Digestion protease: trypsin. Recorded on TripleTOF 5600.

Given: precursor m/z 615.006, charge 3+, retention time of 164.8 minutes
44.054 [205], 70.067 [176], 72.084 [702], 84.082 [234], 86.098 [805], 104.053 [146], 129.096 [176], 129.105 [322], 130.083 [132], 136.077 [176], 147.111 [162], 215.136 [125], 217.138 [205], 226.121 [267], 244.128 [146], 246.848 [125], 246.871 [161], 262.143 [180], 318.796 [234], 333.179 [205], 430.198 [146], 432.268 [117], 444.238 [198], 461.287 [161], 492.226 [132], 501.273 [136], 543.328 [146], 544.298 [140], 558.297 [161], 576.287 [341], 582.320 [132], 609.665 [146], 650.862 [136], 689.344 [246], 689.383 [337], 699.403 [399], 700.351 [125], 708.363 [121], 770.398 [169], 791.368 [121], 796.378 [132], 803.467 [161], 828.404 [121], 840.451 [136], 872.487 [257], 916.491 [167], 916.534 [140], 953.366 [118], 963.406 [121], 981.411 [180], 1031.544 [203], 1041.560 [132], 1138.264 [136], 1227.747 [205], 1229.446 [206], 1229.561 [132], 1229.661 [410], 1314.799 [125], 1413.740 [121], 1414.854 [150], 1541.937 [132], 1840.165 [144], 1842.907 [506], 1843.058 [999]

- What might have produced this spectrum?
  VSDKIGVIDNLLDKADK
Posterior probability: 99%
Could also be: none in contention

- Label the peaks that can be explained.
  72.084 -> imm. V; 84.082 -> imm. K-NH3; 86.098 -> imm. L/I; 129.105 -> y1-H2O; 130.083 -> y1-NH3; 147.111 -> y1; 244.128 -> y2-H2O; 262.143 -> y2; 333.179 -> y3; 430.198 -> internal DKAD; 444.238 -> y4-NH3; 461.287 -> y4; 543.328 -> b5; 558.297 -> y5-H2O; 576.287 -> y5; 582.320 -> b6-H2O; 650.862 -> y12++; 689.383 -> y6; 699.403 -> b7; 840.451 -> b16-NH3++; 872.487 -> y16++; 916.491 -> y8; 1031.544 -> y9; 1041.560 -> b10; 1541.937 -> y14

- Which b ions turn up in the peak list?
  b5, b7 and b10.

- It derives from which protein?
  Phosphoglycerate kinase (pgk, B2G616, Limosilactobacillus reuteri), residues 209 to 225.

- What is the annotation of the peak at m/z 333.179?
  m/z 333.179 is identified as y3, representing the last 3 residues (ADK), charge 1+.